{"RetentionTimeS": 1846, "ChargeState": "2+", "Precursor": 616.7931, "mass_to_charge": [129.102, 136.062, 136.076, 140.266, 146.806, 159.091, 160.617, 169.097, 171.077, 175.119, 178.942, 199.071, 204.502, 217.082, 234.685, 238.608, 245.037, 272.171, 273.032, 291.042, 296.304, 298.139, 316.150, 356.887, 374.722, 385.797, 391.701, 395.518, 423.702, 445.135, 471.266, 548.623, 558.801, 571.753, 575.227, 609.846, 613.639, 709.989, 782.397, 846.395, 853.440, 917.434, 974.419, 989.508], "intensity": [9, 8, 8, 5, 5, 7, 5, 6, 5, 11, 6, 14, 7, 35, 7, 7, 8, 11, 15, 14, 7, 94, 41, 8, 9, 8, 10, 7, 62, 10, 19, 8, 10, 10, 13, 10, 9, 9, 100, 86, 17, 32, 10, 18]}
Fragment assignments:
175.12 y1 +R
272.17 y2 +P
471.27 y4 +AQ
846.40 y7 +PMM(+15.99)
423.70 y7²⁺
917.43 y8 +A
217.08 b2 +DT
316.15 b3 +V
782.40 y7-CH4SO
391.70 y7-CH4SO²⁺
853.44 y8-CH4SO
199.07 b2-H2O
298.14 b3-H2O
169.10 internal-AP
575.23 internal-PMM(+15.99)AQ
Match: DTVAPMM(+15.99)AQPR
Estimated confidence: 0.50
Next best: DTVAPM(+15.99)MAQPR 0.45
Localization is not certain.
Taxon: Candidatus Thiodictyon
Observed mass: 1231.572 Da

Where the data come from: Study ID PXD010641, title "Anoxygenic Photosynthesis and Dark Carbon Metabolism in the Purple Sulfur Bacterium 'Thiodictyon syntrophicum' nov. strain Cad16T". Derived from Candidatus Thiodictyon syntrophicum str. Cad16. The sample: strain: Cad16T; genome: GCA_002813775.1; material: cells from in situ dialysis bag culture; medium: autotrophic Pfennig's medium II; setting: Lake Cadagno chemocline, in situ. Digestion protease: trypsin. MS/MS on Q Exactive, fragmentation by HCD.